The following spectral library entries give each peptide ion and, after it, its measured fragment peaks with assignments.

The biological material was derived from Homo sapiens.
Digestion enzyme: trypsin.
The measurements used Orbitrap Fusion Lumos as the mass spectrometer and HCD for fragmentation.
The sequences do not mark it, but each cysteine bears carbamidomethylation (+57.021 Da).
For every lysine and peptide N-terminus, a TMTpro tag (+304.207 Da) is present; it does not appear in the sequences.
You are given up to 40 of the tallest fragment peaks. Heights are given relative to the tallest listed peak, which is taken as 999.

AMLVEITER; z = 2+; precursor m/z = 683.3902
175.1187	156	y1
178.4002	66	?
178.4048	867	?
178.4114	999	?
178.4161	55	?
230.1701	68	?
294.1444	83	?
304.1603	29	y2
305.2137	62	intact tag
312.1547	43	?
376.2515	58	b1
383.1919	129	?
388.1829	29	y3-NH3
451.3198	39	?
507.2920	33	b2
518.2925	101	y4
579.4161	31	?
620.3752	70	b3
649.4289	28	?
674.3845	35	precursor-H2O++
694.4453	33	?
705.9713	47	?
719.4435	82	b4
783.5139	47	?
784.0167	68	?
848.4865	164	b5
864.5498	29	?
929.3631	46	?
961.5696	58	b6
990.5273	57	y8
1133.5955	27	?
1136.6119	29	?
1192.6367	31	?
1193.6284	34	?
1203.6373	92	?
1204.6357	332	?
1205.6344	355	?
1208.6470	250	?
1209.6498	260	?
1210.6525	396	?
Estimated confidence: 0.99

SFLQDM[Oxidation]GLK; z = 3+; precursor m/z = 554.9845
120.0810	68	immonium F
159.0918	43	?
178.4067	107	?
182.0448	78	?
227.0663	41	?
230.1703	63	?
244.0929	117	int QD
263.0699	88	int DM[Oxidation]
305.2147	77	intact tag
320.0913	77	int DM[Oxidation]G
326.7037	52	?
340.1506	41	?
374.1019	75	?
388.2887	52	?
392.2470	162	b1
448.2465	42	?
450.3179	47	?
451.3208	999	y1
511.3206	97	a2
518.2758	42	?
521.3049	86	b2-H2O
533.6521	79	precursor-CH4SO+++
539.3156	834	b2
560.8203	81	?
564.4047	209	y2
621.4263	529	y3
624.4048	122	a3
652.3995	643	b3
669.4259	49	?
675.4002	42	?
676.4026	45	?
704.4632	63	y4-CH4SO
768.4613	42	y4
780.4579	227	b4
819.4896	98	y5-CH4SO
878.4584	63	b5-NH3
880.4920	55	?
883.4880	66	y5
895.4844	274	b5
1099.5399	46	b7
Estimated confidence: 0.99

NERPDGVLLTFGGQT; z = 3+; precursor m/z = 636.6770
110.0715	127	?
115.0503	125	int GG
120.0657	130	y1
120.0810	733	immonium F
178.4060	803	?
178.4126	257	?
186.0872	154	int GQ
205.0970	143	int FG
212.1030	157	?
213.0869	659	int PD
221.1284	155	?
230.1134	230	y2-H2O
231.0975	360	y2-NH3
270.1084	283	int PDG
288.1188	165	y3-NH3
327.1298	137	?
344.1563	166	y4-H2O
458.7440	508	b5++
501.2892	143	?
522.7917	191	?
536.7888	386	b7++
579.3334	310	?
593.3309	991	b8++
649.8727	990	b9++
678.3849	296	?
678.8857	344	?
686.3992	175	?
691.3910	936	b10-H2O++
700.3964	968	b10++
700.8979	999	b10++ isotope
759.9323	108	?
764.9254	127	b11-H2O++
765.4270	130	b11-H2O++ isotope
774.4318	219	?
802.4416	292	b12++
802.9424	481	b12++ isotope
830.9520	233	b13++
831.4529	332	b13++ isotope
840.4756	109	?
1185.6515	132	b8
Estimated confidence: 0.99

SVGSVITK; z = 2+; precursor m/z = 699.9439
110.0713	95	?
178.4086	999	?
230.1701	338	?
233.1799	131	?
305.2145	208	intact tag
323.2249	98	?
388.2883	69	?
392.2469	330	b1
451.3203	469	y1
463.3200	64	a2
491.3154	187	b2
508.3421	88	?
548.3368	127	b3
552.3681	522	y2
565.3618	73	?
635.3686	275	b4
665.4524	378	y3
667.9368	522	?
690.9394	157	precursor-H2O++
706.4417	94	a5
716.4277	116	b5-H2O
734.4370	562	b5
764.5197	85	y4
847.5206	474	b6
851.5525	118	y5
908.5740	321	y6
948.5681	215	b7
1007.6430	201	y7
1094.6730	210	?
1166.7047	93	?
1169.7172	186	?
1174.7290	74	?
1177.7366	67	?
1179.7461	108	?
1236.7529	352	?
1237.7472	742	?
1238.7449	876	?
1241.7532	605	?
1242.7574	689	?
1243.7618	921	?
Estimated confidence: 0.99

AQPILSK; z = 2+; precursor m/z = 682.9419
149.4920	113	?
149.4970	82	?
149.5018	123	?
149.5068	98	?
149.5113	141	?
149.5165	211	?
149.5213	220	?
149.5264	395	?
149.5316	291	?
149.5362	537	?
149.5417	999	?
149.5474	780	?
149.5524	307	?
149.5572	402	?
149.5625	303	?
149.5674	207	?
149.5725	198	?
149.5773	83	?
149.5819	129	?
149.5870	91	?
149.5917	107	?
149.5968	97	?
149.6065	81	?
149.6161	76	?
178.4074	566	?
230.1697	93	?
376.2515	229	b1
392.2464	87	?
451.3197	109	y1
504.3102	369	b2
538.3520	143	y2
626.3467	247	?
651.4362	139	y3
714.4462	111	b4
827.5320	104	b5
861.5732	408	y5
1203.7400	185	?
1204.7378	224	?
1207.7491	145	?
1209.7563	193	?
Estimated confidence: 0.98